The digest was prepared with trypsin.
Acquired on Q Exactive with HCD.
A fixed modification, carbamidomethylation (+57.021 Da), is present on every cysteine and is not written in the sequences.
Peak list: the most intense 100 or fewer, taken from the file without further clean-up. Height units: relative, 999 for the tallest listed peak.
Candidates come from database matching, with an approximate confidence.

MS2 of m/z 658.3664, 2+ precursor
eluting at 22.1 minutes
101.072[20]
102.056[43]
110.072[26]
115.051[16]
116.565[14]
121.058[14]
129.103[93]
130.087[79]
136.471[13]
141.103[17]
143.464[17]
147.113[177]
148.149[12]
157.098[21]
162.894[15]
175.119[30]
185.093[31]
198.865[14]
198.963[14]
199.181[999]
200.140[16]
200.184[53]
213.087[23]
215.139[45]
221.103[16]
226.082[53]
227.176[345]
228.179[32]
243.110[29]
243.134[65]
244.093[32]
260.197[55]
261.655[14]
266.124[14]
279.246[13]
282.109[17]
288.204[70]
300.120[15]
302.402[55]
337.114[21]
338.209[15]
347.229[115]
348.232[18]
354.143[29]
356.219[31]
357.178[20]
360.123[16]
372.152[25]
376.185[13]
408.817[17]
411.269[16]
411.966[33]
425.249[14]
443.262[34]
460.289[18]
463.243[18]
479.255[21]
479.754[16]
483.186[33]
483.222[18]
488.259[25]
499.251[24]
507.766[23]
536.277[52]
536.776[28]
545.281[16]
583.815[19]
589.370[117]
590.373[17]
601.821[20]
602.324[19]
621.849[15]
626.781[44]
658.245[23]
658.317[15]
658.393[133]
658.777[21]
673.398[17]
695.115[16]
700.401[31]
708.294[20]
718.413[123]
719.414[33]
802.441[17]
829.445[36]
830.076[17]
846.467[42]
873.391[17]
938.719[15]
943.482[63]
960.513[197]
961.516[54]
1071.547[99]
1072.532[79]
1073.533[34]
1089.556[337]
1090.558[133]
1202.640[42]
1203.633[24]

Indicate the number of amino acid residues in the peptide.
It has 10 residues.

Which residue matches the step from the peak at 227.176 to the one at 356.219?
The residue mass of glutamate (E) is 129.043, which matches the gap of 129.043.

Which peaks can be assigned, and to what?
101.07 = imm(Q), 102.06 = imm(E), 129.10 = y1-H2O, 130.09 = y1-NH3, 147.11 = y1, 199.18 = a2, 200.18 = a2 iso1, 215.14 = internal-IE-CO, 226.08 = internal-EN-H2O, 227.18 = b2, 228.18 = b2 iso1, 243.11 = internal-NQ, 243.13 = internal-IE, 244.09 = internal-EN, 260.20 = y2, 338.21 = b3-H2O, 347.23 = y3, 348.23 = y3 iso1, 354.14 = internal-ENQ-H2O, 356.22 = b3, 357.18 = internal-IEN, 372.15 = internal-ENQ, 425.25 = internal-K(gg)SL-H2O, 443.26 = internal-K(gg)SL, 536.28 = y8-H2O²⁺, 536.78 = y8-H2O²⁺ iso1, 545.28 = y8²⁺, 589.37 = y4, 590.37 = y4 iso1, 601.82 = y9²⁺, 602.32 = y9²⁺ iso1, 700.40 = y5-H2O, 718.41 = y5, 719.41 = y5 iso1, 829.45 = y6-NH3, 846.47 = y6, 943.48 = y7-NH3, 960.51 = y7, 961.52 = y7 iso1, 1071.55 = y8-H2O, 1072.53 = y8-NH3, 1073.53 = y8-NH3 iso1, 1089.56 = y8, 1090.56 = y8 iso1, 1202.64 = y9, 1203.63 = y9 iso1

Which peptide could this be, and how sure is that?
IIENQEK(gg)SLK (0.99)

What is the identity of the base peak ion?
m/z 199.181 is assigned as a2, that is, the first 2 residues (II), charge 1+, minus CO.

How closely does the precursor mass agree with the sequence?
We calculate m/z 658.3644, so the error is +3.0 ppm.